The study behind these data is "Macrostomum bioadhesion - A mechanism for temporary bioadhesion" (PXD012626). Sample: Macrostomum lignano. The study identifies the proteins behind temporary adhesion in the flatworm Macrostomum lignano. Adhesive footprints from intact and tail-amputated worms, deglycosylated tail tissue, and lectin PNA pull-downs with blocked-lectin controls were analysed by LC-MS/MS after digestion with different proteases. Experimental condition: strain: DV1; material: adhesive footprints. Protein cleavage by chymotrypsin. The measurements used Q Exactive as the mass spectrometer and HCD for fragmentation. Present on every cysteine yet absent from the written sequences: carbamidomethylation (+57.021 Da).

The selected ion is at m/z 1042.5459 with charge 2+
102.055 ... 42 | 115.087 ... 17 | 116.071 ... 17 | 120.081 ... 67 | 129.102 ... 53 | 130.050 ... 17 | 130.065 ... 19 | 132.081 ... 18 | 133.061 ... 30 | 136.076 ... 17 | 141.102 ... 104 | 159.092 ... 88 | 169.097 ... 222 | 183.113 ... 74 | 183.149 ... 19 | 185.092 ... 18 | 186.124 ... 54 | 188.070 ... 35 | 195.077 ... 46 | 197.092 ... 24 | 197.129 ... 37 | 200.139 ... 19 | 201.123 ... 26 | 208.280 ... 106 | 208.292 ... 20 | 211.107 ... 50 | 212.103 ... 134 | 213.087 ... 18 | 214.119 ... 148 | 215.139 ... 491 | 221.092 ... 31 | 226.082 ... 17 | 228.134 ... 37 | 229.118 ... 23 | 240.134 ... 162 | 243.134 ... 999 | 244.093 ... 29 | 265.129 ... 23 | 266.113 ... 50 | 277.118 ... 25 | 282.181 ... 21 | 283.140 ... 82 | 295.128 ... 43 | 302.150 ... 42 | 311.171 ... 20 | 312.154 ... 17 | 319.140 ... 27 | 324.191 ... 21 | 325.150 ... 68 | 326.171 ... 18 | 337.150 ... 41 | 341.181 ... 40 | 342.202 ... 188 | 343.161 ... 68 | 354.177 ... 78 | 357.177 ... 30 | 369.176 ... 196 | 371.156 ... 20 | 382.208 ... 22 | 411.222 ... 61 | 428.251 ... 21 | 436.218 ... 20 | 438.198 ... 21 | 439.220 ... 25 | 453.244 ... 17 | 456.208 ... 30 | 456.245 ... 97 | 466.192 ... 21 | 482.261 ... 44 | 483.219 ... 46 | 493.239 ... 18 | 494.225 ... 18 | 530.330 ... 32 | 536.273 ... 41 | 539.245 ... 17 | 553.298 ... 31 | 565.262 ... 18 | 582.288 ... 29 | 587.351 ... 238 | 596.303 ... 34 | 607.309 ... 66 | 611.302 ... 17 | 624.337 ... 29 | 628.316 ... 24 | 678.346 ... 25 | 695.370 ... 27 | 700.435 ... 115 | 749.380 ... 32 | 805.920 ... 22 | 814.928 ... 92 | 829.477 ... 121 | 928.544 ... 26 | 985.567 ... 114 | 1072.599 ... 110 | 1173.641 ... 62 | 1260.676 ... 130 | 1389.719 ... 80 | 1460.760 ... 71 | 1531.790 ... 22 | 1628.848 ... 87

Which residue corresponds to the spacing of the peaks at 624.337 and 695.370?
The gap comes to 71.033. The residue that fits is alanine (A), residue mass 71.037.

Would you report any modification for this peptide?
No, none to report.

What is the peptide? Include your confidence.
IEVNPAAESTSGVEIGRIEL
Probability: 99%
Could also be: none close

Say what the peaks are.
102.06 (immonium E), 141.10 (int. PA-CO), 169.10 (int. PA), 186.12 (int. VN-CO), 201.12 (int. EV-CO), 211.11 (int. EV-H2O), 212.10 (int. NP), 214.12 (int. VN), 215.14 (a2), 229.12 (int. EV), 240.13 (int. PAA), 243.13 (b2), 283.14 (int. NPA), 311.17 (int. VNP), 324.19 (b3-H2O), 325.15 (int. EVN-H2O), 342.20 (b3), 343.16 (int. EVN), 354.18 (int. NPAA), 369.18 (int. PAAE), 382.21 (int. VNPA), 428.25 (a4), 439.22 (b4-NH3), 456.21 (int. PAAES), 456.25 (b4), 530.33 (y4), 536.27 (b5-NH3), 553.30 (b5), 587.35 (y5), 607.31 (b6-NH3), 624.34 (b6), 678.35 (b7-NH3), 695.37 (b7), 700.44 (y6), 805.92 (y16-H2O++), 814.93 (y16++), 829.48 (y7), 928.54 (y8), 985.57 (y9), 1072.60 (y10), 1173.64 (y11), 1260.68 (y12), 1389.72 (y13), 1460.76 (y14), 1531.79 (y15), 1628.85 (y16)

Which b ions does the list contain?
b2, b3, b4, b5, b6 and b7.